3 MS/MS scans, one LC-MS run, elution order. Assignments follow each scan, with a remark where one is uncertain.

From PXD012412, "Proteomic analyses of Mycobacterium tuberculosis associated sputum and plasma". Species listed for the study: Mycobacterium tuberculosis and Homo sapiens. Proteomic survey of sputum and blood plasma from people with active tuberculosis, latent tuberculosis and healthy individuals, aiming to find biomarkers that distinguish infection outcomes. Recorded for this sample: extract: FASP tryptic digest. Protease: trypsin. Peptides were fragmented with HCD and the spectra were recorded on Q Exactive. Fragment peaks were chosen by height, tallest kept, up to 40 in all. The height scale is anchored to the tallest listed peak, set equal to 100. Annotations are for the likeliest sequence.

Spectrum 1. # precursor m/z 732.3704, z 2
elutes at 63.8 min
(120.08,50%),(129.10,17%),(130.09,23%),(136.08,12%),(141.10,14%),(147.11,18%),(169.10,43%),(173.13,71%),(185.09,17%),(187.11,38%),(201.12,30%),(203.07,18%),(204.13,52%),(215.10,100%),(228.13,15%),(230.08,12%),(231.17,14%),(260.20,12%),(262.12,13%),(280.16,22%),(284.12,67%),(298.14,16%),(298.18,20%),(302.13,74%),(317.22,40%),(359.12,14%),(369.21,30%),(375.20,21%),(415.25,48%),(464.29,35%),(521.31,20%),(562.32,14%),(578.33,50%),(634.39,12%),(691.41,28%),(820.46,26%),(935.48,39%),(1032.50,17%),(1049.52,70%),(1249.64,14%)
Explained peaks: y1 +K at 147.11, y2 +L at 260.20, y4 +NF at 521.31, y5 +I at 634.39, y6 +E[+57.0215] at 820.46, y7 +D at 935.48, y8 +N at 1049.52, y10 +SL at 1249.64, b2 +VD at 215.10, b3 +S at 302.13, y1-H2O at 129.10, y1-NH3 at 130.09, y8-NH3 at 1032.50, b3-H2O at 284.12, a2 at 187.11, int(SL-CO) at 173.13, int(SL) at 201.12, int(DS) at 203.07, int(LN) at 228.13, int(ND) at 230.08, int(NF) at 262.12, int(INF) at 375.20, immonium F at 120.08
Sequence: VDSLNDE[+57.0215]INFLK
Est. probability: 0.30
Could also be: VDSLNDEINFLK[+57.0215] (0.10); none of these (0.60)
These differ only in where the modification sits.

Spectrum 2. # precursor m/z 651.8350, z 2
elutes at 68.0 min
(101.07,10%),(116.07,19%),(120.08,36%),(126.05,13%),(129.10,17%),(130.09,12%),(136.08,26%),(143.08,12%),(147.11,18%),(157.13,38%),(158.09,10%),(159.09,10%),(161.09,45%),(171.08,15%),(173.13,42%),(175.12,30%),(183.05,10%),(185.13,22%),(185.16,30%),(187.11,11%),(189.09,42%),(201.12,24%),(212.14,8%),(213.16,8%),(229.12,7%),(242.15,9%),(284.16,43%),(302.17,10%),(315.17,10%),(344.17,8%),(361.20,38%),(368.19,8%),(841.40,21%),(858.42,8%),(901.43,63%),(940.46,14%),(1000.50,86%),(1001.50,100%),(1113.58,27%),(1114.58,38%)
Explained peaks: y1 +R at 175.12, y6 at 901.43, y7 +V at 1000.50, b2 +TV at 201.12, b3 +T at 302.17, y1-NH3 at 158.09, b3-H2O at 284.16, a2 at 173.13, immonium Y at 136.08, y7 iso1 at 1001.50
Sequence: TVTVPM[+15.9949]YRYR via the M+1 peak
Est. probability: 0.45
Could also be: none of these (0.55)

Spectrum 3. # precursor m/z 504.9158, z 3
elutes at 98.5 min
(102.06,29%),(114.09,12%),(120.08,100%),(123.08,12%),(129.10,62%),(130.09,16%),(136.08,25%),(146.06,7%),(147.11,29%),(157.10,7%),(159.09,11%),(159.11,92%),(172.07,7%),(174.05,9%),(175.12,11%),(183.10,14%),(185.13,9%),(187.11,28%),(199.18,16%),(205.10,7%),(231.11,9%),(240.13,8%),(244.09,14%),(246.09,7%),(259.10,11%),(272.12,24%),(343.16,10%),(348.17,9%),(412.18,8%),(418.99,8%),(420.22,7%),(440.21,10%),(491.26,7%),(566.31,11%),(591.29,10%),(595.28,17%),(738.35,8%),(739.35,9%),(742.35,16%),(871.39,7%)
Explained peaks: no ion series assigned
Sequence: not identified